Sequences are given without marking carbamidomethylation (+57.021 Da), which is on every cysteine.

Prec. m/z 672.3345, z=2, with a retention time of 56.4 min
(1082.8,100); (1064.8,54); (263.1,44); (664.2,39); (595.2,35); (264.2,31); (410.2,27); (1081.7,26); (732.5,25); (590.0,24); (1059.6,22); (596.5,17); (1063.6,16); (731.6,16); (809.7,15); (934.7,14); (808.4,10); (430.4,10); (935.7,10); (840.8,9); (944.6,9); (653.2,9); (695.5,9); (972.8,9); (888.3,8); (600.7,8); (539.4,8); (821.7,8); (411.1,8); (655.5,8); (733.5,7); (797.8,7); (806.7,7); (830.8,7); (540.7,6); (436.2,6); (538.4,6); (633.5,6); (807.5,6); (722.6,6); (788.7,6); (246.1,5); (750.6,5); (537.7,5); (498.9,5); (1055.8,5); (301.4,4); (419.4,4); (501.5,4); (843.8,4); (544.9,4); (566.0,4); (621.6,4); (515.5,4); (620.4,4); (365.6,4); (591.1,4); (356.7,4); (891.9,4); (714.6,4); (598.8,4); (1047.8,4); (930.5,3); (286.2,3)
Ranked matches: {"EGVSYNVGKFPF": "confident"}
Modified residues: none; Calculated mass: 1342.6558 Da; Error: -1.0 ppm; Cleavages seen: 7 of 11; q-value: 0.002; Measured neutral mass: 1342.654 Da; Termini: one end was not made by the enzyme; Order taken from the database: E1-V3, S4-Y5, N6-V7
Fragment annotation: 263.1 y2; 664.2 precursor-17(2+); 595.2 y5; 410.2 y3; 1081.7 b10; 590.0 b11(2+); 1063.6 b10-18; 808.4 y7; 411.1 y3 iso1; 538.4 y4; 286.2 b3

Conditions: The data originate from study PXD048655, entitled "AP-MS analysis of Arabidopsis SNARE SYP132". The sample was prepared from Arabidopsis thaliana. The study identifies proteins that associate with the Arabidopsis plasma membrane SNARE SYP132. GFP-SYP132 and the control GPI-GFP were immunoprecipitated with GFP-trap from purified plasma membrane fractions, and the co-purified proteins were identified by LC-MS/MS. Experimental condition: material: plasma membrane fraction, GFP-trap co-immunoprecipitate. The proteins had been digested by trypsin. Note that the data were acquired on LTQ Orbitrap Elite with CID fragmentation. Fragment masses are of low resolution, good to about 0.5 m/z.